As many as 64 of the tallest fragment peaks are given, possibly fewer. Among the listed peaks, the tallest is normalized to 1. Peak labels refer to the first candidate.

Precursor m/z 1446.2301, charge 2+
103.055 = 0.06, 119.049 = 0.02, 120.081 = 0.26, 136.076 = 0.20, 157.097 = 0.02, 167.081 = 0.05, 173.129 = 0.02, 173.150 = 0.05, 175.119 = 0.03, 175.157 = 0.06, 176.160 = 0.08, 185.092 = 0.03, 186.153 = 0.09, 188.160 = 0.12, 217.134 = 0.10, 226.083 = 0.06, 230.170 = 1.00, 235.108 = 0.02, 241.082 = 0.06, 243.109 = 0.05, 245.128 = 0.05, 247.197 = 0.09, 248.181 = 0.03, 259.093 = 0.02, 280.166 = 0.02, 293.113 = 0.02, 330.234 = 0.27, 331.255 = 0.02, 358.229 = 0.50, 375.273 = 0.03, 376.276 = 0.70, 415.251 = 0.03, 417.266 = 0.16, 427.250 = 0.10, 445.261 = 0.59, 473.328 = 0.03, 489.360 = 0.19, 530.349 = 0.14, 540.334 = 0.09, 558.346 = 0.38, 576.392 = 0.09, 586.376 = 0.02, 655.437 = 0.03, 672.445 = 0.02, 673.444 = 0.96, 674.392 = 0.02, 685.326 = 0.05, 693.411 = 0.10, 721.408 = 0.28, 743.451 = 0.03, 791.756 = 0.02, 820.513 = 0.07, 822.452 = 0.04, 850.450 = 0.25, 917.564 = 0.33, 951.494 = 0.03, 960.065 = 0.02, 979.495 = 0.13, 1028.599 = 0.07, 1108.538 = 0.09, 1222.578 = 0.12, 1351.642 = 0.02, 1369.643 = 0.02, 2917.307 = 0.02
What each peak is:
- 376.276: y1
- 489.360: y2
- 576.392: y3
- 673.444: y4
- 820.513: y5
- 917.564: y6
- 358.229: b1
- 445.261: b2
- 558.346: b3
- 721.408: b4
- 850.450: b5
- 979.495: b6
- 1108.538: b7
- 1222.578: b8
- 1369.643: b9
- 655.437: y4-H2O
- 1028.599: y7-NH3
- 427.250: b2-H2O
- 540.334: b3-H2O
- 1351.642: b9-H2O
- 330.234: a1
- 417.266: a2
- 530.349: a3
- 693.411: a4
- 822.452: a5
- 951.494: a6
- 157.097: PS-CO internal
- 167.081: PS-H2O internal
- 185.092: PS internal
- 217.134: PF-CO internal
- 235.108: FS internal
- 241.082: EE-H2O internal
- 243.109: NQ internal
- 245.128: PF internal
- 259.093: EE internal
- 293.113: YE internal
- 120.081: imm. F
- 136.076: imm. Y
- 230.170: tag ion
Sequence: [TMT6plex]-QSLYEEENFFSENQPFPSLK[TMT6plex]
Est. probability: 99%
Monoisotopic mass: 2890.4431 Da; Matched intensity: 88%; From protein: Glycerophosphocholine phosphodiesterase GPCPD1 (Gpcpd1, Q8C0L9); Protein positions: 426-445

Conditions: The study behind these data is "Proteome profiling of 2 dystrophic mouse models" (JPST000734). Sample: Mus musculus. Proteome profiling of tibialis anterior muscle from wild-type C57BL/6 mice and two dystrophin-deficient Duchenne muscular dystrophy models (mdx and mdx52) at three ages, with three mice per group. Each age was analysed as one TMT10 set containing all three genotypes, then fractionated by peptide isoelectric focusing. The proteins underwent trypsin digestion. Instrument: Q Exactive, HCD.